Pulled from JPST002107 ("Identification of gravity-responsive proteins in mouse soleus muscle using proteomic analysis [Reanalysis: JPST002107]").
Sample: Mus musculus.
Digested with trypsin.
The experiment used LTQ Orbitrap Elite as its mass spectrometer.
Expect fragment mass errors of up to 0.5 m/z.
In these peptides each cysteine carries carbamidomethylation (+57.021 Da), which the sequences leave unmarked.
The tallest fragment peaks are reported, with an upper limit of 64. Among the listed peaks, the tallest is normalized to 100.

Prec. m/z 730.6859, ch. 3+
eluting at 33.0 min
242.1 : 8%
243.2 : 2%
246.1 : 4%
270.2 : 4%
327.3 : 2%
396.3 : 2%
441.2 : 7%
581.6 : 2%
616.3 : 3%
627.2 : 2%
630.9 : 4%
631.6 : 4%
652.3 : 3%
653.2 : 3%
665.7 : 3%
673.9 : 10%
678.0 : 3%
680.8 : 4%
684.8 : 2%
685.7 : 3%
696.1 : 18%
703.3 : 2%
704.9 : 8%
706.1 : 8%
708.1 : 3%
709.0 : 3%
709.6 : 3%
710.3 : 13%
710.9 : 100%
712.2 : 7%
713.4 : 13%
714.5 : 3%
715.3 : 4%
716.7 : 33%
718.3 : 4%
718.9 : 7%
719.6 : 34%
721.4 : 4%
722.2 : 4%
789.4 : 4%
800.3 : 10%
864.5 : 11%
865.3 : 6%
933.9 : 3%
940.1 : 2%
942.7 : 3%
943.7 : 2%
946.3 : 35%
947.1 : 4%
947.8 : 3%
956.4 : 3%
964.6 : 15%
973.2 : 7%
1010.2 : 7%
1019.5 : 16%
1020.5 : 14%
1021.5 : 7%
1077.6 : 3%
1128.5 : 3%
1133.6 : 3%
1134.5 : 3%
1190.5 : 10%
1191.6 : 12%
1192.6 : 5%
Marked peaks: {"946.3": "y16²⁺", "864.5": "y15²⁺", "673.9": "y17³⁺", "800.3": "y14²⁺", "1010.2": "y17²⁺", "246.1": "y2", "721.4": "b5", "789.4": "y7", "718.3": "y6", "703.3": "b5-H2O"}
ID: (+43.01)-QKYEETHAELEASQKEAR
P(correct): 75%
Also possible: QK(+43.01)YEETHAELEASQKEAR (confidence 10%)
Positional isomers that this scan does not fully resolve.
Source protein: Myosin-2 (Myh2, G3UW82); Protein's organism: Mus musculus; Precursor neutral mass: 2189.036 Da